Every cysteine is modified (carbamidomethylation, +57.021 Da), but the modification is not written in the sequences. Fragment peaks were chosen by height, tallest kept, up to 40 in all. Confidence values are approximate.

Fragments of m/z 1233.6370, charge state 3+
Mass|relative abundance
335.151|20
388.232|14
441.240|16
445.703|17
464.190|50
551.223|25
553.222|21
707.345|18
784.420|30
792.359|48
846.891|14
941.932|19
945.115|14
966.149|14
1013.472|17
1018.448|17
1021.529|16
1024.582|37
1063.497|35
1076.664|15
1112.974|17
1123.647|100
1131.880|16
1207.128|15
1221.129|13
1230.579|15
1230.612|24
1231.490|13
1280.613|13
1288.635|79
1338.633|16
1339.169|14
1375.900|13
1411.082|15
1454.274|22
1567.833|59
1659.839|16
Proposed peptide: ALQQPLM[Oxidation]LIVPDVQDVYTPLETDVIVQLSECR (tentative)
Precursor neutral mass: 3697.889 Da
Annotation:
1123.65,b10
1288.64,y22^2
464.19,y3
792.36,y6
1024.58,b9
551.22,y4
335.15,y2
441.24,b4

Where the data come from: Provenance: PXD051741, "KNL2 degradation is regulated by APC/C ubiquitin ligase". Origin (species): Arabidopsis thaliana. Sample conditions: extract: IgG bead affinity purification, in-gel tryptic digest. Proteins were subjected to digestion with trypsin. The mass spectrometer used for acquisition was maXis.